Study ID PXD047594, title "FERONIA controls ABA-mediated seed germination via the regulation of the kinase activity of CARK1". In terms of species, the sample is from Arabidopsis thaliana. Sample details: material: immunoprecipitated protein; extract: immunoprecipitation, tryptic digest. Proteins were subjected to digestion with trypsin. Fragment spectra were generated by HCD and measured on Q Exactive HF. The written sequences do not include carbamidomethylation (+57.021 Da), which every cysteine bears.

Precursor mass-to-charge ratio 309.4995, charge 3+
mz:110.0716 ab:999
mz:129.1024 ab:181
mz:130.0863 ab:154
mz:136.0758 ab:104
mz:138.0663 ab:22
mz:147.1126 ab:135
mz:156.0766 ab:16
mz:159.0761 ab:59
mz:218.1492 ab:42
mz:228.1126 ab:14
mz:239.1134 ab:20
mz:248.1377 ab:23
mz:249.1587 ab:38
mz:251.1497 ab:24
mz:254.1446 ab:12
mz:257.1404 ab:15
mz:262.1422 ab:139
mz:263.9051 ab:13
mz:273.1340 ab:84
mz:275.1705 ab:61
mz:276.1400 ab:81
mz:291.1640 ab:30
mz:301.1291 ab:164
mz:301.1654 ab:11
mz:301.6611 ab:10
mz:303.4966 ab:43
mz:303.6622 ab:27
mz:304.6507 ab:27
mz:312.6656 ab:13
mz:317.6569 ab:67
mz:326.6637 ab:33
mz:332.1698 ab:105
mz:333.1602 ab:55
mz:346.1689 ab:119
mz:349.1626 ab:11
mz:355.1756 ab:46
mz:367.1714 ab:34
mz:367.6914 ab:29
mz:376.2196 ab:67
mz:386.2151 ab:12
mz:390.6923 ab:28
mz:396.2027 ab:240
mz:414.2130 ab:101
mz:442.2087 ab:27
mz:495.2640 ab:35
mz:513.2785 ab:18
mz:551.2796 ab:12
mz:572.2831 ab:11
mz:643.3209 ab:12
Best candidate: HYLHTGAK
Certainty: firm
PTMs: none; Elemental formula: C42H63N13O11; Mass error: -0.4 ppm; Bond coverage: 6 of 7; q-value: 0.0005; Neutral mass: 925.477 Da; Termini: one end was not made by the enzyme; Order taken from the database: H1-Y2
Fragment matches: 110.0716 immonium H | 396.2027 b3-H2O | 129.1024 y1-H2O | 301.1291 b2 | 130.0863 y1-NH3 | 147.1126 y1 | 346.1689 b6-H2O(2+) | 136.0758 immonium Y | 414.2130 b3 | 273.1340 a2 | 276.1400 b4(2+) | 376.2196 y4 | 317.6569 b5-H2O(2+) | 275.1705 y3 | 159.0761 internal TG | 355.1756 b6(2+) | 303.4966 p-H2O(3+) | 218.1492 y2 | 495.2640 y5-H2O | 367.1714 internal HTGA | 326.6637 b5(2+) | 390.6923 b7(2+) | 251.1497 internal LH | 248.1377 y5-H2O(2+) | 239.1134 internal HT | 513.2785 y5 | 257.1404 y5(2+) | 386.2151 a3